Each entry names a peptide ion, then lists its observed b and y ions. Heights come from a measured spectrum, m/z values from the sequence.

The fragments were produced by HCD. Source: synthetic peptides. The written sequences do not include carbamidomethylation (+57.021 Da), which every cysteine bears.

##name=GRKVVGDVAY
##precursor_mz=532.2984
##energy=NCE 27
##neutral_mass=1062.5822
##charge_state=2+
[441.761,1.000] b9^2+
[182.081,0.700] y1
[406.243,0.630] b8^2+
[712.410,0.580] b7
[882.516,0.560] b9
[811.478,0.550] b8
[253.118,0.540] y2
[356.709,0.390] b7^2+
[540.362,0.250] b5
[441.293,0.140] b4
[597.383,0.090] b6
[352.187,0.050] y3
[214.130,0.040] b2
[299.195,0.020] b6^2+
[342.225,0.020] b3
[623.304,0.020] y6
[850.467,0.010] y8
//

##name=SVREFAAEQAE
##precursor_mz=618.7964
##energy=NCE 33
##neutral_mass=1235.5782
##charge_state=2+
[890.437,1.000] b8
[761.394,0.970] b7
[148.060,0.760] y1
[219.098,0.650] y2
[690.357,0.570] b6
[1018.495,0.560] b9
[575.280,0.350] y10^2+
[619.320,0.260] b5
[445.722,0.240] b8^2+
[545.270,0.110] b10^2+
[1089.532,0.110] b10
[381.201,0.100] b7^2+
[343.209,0.090] b3
[347.156,0.070] y3
[472.251,0.070] b4
[509.751,0.060] b9^2+
[345.682,0.050] b6^2+
[187.108,0.040] b2
[1050.485,0.020] y9
//

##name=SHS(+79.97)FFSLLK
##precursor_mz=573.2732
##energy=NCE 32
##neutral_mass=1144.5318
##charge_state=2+
[225.098,1.000] b2
[147.113,0.500] y1
[529.757,0.310] y8^2+
[260.197,0.300] y2
[921.448,0.260] y7
[754.450,0.220] y6
[460.313,0.150] y4
[607.381,0.110] y5
[686.233,0.110] b5
[886.349,0.110] b7
[373.281,0.080] y3
[773.265,0.080] b6
[392.097,0.060] b3
[539.165,0.040] b4
[999.434,0.040] b8
[387.136,0.020] b6^2+
//

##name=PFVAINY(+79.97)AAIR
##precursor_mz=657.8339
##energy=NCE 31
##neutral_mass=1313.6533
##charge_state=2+
[971.471,1.000] y8
[245.128,0.900] b2
[1070.539,0.660] y9
[787.350,0.540] y6
[900.434,0.530] y7
[344.197,0.390] b3
[415.234,0.280] b4
[1217.608,0.170] y10
[175.119,0.120] y1
[673.307,0.090] y5
[430.277,0.060] y4
[288.203,0.040] y2
[359.240,0.030] y3
[450.721,0.030] y7^2+
[528.318,0.030] b5
[486.239,0.020] y8^2+
[535.773,0.020] y9^2+
[609.308,0.020] y10^2+
[885.391,0.010] b7
[1027.465,0.010] b9
//

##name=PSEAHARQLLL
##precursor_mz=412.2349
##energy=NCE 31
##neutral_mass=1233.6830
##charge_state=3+
[439.217,1.000] b8^2+
[495.759,0.300] b9^2+
[132.102,0.260] y1
[375.188,0.190] b7^2+
[877.427,0.120] b8
[185.092,0.110] b2
[713.467,0.100] y6
[385.172,0.090] b4
[314.135,0.080] b3
[749.369,0.070] b7
[245.186,0.060] y2
[522.231,0.060] b5
[642.430,0.060] y5
[261.619,0.050] b5^2+
[990.512,0.050] b9
[569.322,0.040] y10^2+
//

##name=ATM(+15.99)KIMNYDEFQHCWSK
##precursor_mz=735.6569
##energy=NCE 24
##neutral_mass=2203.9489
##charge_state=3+
[717.314,1.000] y5
[822.832,1.000] y12^2+
[879.374,1.000] y13^2+
[147.113,0.500] y1
[496.724,0.500] y7^2+
[580.255,0.500] y4
[1016.939,0.500] y15^2+
//

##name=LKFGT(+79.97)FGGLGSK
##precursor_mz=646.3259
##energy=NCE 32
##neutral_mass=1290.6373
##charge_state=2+
[242.186,1.000] b2
[1050.466,0.970] y10
[665.362,0.770] y7
[518.293,0.510] y6
[589.784,0.440] y11^2+
[389.255,0.400] b3
[147.113,0.280] y1
[291.166,0.250] y3
[461.272,0.190] y5
[234.145,0.180] y2
[404.250,0.100] y4
[446.276,0.050] b4
[333.184,0.040] y7^2+
[525.736,0.040] y10^2+
//

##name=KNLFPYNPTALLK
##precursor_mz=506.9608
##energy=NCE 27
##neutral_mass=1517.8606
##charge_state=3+
[642.419,1.000] y6
[503.298,0.700] b4
[600.350,0.420] b5
[763.414,0.370] b6
[321.713,0.360] y6^2+
[756.461,0.300] y7
[300.679,0.110] b5^2+
[545.366,0.100] y5
[877.457,0.080] b7
[356.229,0.070] b3
[444.318,0.070] y4
[508.792,0.050] y9^2+
[147.113,0.040] y1
[260.197,0.040] y2
[378.734,0.040] y7^2+
[582.327,0.040] y10^2+
[919.525,0.040] y8
[373.281,0.030] y3
[243.145,0.020] b2
[382.211,0.020] b6^2+
[439.232,0.020] b7^2+
//

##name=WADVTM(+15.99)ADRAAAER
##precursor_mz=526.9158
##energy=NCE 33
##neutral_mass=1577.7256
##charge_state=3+
[661.312,1.000] y12^2+
[696.830,0.921] y13^2+
[603.798,0.395] y11^2+
[554.264,0.382] y10^2+
[337.191,0.237] y6^2+
[175.119,0.224] y1
[258.124,0.118] b2
[503.740,0.105] y9^2+
[430.223,0.092] y8^2+
[373.151,0.066] b3
[517.273,0.066] y5
[446.236,0.039] y4
[673.374,0.039] y6
[394.704,0.026] y7^2+
[375.199,0.013] y3
//

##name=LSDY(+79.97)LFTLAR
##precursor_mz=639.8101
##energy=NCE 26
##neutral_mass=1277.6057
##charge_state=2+
[607.356,1.000] y5
[583.268,0.900] y9^2+
[1078.497,0.730] y8
[460.288,0.720] y4
[720.440,0.500] y6
[1165.529,0.480] y9
[559.180,0.440] b4
[539.752,0.390] y8^2+
[963.470,0.340] y7
[246.156,0.300] y2
[359.240,0.300] y3
[201.123,0.290] b2
[672.264,0.160] b5
[175.119,0.150] y1
[316.150,0.100] b3
[819.332,0.070] b6
[920.380,0.040] b7
[1033.464,0.020] b8
[1104.501,0.010] b9
//

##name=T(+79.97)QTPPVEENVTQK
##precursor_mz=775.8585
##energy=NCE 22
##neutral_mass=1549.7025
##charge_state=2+
[570.798,1.000] y10^2+
[1140.589,0.630] y10
[718.373,0.340] y6
[411.128,0.230] b3
[310.080,0.150] b2
[621.322,0.100] y11^2+
[847.416,0.070] y7
[376.219,0.050] y3
[1043.537,0.050] y9
[1241.637,0.050] y11
[589.330,0.020] y5
[147.113,0.010] y1
[275.171,0.010] y2
//